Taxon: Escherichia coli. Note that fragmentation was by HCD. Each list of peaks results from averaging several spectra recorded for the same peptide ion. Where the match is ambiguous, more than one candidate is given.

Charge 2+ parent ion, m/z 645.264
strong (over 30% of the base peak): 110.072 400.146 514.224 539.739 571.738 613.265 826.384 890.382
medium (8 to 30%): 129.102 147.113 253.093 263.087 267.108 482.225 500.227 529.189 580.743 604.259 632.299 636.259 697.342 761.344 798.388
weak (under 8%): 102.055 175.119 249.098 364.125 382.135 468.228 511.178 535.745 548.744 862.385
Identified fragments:
- 263.087: y_2
- 400.146: y_3
- 529.189: y_4
- 632.299: b_5
- 761.344: b_6
- 890.382: b_7
- 514.224: b_8^2
- 571.738: b_9^2
- 382.135: y_3-H2O
- 511.178: y_4-H2O
- 697.342: b_6-CH4SO
- 826.384: b_7-CH4SO
- 862.385: a_7
- 613.265: p-CH4SO^2
- 636.259: p-H2O^2
- 249.098: int EH-H2O
- 253.093: int HD
- 267.108: int EH
- 102.055: immonium E
- 110.072: immonium H
Sequence: RAM(+15.99)AWEEHDE (very high)
Matched intensity: 77%
Source protein: Glycerol kinase (glpK, P0A6F3)
Stretches of unproven order: R1-W5